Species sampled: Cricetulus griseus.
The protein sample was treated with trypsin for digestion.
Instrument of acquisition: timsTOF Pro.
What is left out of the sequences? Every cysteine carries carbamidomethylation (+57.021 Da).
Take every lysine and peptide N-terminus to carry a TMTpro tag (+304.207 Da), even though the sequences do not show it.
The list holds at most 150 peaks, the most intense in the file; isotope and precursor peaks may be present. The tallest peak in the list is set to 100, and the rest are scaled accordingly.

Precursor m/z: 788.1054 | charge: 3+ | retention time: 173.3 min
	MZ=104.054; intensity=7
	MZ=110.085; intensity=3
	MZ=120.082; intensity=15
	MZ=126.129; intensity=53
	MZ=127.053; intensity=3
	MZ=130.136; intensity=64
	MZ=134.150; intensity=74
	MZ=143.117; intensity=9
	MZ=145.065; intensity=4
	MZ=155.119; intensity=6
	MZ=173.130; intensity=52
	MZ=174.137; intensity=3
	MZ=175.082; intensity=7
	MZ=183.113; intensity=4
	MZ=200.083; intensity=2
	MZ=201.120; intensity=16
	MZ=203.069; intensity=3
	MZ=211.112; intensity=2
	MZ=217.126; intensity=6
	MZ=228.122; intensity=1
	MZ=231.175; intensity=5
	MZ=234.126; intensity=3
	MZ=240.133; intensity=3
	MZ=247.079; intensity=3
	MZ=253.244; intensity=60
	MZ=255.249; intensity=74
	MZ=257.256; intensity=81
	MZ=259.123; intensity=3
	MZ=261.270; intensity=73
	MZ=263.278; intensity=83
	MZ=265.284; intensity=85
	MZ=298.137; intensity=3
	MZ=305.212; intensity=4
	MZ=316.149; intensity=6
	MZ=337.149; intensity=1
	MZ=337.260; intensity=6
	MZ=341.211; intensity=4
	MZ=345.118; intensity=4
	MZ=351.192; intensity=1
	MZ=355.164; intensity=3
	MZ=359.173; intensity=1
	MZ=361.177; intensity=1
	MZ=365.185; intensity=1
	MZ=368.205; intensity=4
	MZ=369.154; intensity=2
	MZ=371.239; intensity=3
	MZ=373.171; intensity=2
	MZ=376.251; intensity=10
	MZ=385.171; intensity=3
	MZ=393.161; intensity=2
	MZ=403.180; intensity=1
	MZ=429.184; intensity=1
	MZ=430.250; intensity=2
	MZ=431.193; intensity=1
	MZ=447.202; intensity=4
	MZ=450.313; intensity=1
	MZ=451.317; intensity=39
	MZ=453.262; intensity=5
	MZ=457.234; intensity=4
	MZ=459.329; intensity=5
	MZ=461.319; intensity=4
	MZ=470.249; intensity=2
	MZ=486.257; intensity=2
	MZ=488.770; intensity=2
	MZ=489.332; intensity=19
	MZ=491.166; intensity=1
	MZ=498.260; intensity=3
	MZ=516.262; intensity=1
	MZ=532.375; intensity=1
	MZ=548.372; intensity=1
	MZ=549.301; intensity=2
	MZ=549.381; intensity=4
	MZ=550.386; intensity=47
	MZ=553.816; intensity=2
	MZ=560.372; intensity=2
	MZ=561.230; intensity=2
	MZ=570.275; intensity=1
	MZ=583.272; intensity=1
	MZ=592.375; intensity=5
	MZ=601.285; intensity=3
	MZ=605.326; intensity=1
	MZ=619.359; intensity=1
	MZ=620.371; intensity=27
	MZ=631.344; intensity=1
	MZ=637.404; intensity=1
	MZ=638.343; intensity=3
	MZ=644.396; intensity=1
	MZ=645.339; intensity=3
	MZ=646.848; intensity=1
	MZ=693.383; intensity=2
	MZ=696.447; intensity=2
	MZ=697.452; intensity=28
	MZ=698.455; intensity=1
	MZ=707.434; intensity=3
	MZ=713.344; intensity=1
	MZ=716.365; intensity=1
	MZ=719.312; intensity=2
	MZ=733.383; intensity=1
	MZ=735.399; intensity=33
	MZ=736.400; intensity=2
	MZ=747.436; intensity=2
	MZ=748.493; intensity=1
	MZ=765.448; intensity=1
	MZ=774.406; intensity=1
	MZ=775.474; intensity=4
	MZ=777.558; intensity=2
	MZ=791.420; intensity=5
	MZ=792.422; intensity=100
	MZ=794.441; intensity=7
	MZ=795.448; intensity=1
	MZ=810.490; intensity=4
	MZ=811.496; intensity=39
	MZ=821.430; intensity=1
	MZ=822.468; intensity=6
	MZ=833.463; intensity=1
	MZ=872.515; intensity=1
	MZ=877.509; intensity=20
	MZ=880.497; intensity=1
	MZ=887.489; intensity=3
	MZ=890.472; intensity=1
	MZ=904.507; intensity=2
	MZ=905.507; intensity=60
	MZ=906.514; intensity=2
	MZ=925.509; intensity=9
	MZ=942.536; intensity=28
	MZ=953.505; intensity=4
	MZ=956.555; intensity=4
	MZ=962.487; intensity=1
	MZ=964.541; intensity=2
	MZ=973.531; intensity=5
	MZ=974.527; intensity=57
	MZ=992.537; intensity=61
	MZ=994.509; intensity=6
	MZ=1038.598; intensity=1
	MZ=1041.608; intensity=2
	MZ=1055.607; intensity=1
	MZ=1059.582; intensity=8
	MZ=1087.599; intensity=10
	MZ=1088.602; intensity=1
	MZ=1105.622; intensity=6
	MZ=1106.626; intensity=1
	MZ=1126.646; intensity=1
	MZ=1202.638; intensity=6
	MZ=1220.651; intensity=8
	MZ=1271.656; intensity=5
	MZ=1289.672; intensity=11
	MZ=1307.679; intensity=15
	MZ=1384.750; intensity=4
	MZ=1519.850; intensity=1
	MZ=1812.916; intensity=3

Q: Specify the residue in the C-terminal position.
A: Lysine, K.

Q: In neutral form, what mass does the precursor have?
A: 2361.294 Da = 3 × (m/z − 1.00728).

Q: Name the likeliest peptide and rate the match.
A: {"ALMDGLSLDSLMNFVK": 0.99}

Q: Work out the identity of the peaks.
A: 104.054 = imm(M), 120.082 = imm(F), 126.129 = tag reporter, 130.136 = tag reporter, 134.150 = tag reporter, 298.137 = SLD-H2O internal, 305.212 = cleaved tag, 316.149 = SLD internal, 359.173 = LMN internal, 373.171 = DGLS internal, 376.251 = b_1+, 403.180 = SLDS internal, 451.317 = y_1+, 489.332 = b_2+, 532.375 = y_2-H2O+, 550.386 = y_2+, 592.375 = a_3+, 620.371 = b_3+, 697.452 = y_3+, 698.455 = y_3+ M+1, 735.399 = b_4+, 736.400 = b_4+ M+1, 774.406 = b_5-H2O+, 792.422 = b_5+, 811.496 = y_4+, 877.509 = a_6+, 887.489 = b_6-H2O+, 905.507 = b_6+, 906.514 = b_6+ M+1, 925.509 = y_5-NH3+, 942.536 = y_5+, 964.541 = a_7+, 974.527 = b_7-H2O+, 992.537 = b_7+, 1038.598 = y_6-NH3+, 1087.599 = b_8-H2O+, 1088.602 = b_8-H2O+ M+1, 1105.622 = b_8+, 1106.626 = b_8+ M+1, 1202.638 = b_9-H2O+, 1220.651 = b_9+, 1289.672 = b_10-H2O+, 1307.679 = b_10+, 1812.916 = b_14+

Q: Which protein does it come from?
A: Nardilysin (Nrdc, A0A8C2MUW3), residues 894 to 909 (not unique: other genes encoding it, 1).

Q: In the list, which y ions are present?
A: y1, y2, y3, y4 and y5.